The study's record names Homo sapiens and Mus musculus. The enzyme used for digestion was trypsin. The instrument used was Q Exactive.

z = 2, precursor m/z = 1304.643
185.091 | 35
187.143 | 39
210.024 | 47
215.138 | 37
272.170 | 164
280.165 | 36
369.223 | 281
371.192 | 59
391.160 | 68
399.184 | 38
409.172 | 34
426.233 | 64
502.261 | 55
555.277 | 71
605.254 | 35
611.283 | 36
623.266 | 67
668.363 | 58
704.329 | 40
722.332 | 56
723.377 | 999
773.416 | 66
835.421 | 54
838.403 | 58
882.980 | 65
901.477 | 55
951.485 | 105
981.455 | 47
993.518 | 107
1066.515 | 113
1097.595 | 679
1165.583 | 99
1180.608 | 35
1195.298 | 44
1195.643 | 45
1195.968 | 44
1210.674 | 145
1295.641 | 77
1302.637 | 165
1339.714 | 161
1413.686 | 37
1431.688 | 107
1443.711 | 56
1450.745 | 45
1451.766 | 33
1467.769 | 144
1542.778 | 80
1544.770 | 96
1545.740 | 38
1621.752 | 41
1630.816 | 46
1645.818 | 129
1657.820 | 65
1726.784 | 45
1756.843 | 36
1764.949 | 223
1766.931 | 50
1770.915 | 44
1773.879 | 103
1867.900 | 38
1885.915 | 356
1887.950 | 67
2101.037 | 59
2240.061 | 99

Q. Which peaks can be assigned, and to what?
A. 187.143 is internal TL-CO, 215.138 is internal TL, 272.170 is y2, 369.223 is y3, 391.160 is b4-H2O, 409.172 is b4, 605.254 is b6-H2O, 623.266 is b6, 704.329 is b7-H2O, 722.332 is b7, 723.377 is y6, 835.421 is b8, 838.403 is y7, 951.485 is y8, 993.518 is y17(2+), 1066.515 is y9, 1165.583 is y10, 1295.641 is prec-H2O(2+), 1302.637 is y11, 1413.686 is y12-H2O, 1431.688 is y12, 1443.711 is b13, 1542.778 is b14, 1544.770 is y13, 1645.818 is y14, 1657.820 is b15, 1756.843 is y15-NH3, 1773.879 is y15, 1867.900 is b17-H2O, 1885.915 is b17, 2101.037 is y18, 2240.061 is b20

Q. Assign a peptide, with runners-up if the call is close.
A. SYSAVDVLQTLEHVDLDPQEPPR
Certainty: 0.99

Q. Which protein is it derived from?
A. Malonyl-CoA-acyl carrier protein transacylase, mitochondrial (MCAT, Q8IVS2, Homo sapiens), residues 368 to 390.

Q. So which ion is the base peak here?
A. Peak at m/z 723.377, assigned y6: the last 6 residues (PQEPPR), charge 1+.

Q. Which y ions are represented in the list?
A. y2, y3, y6, y7, y8, y9, y10, y11, y12, y13, y14, y15, y17 and y18.

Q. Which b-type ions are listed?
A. b4, b6, b7, b8, b13, b14, b15, b17 and b20.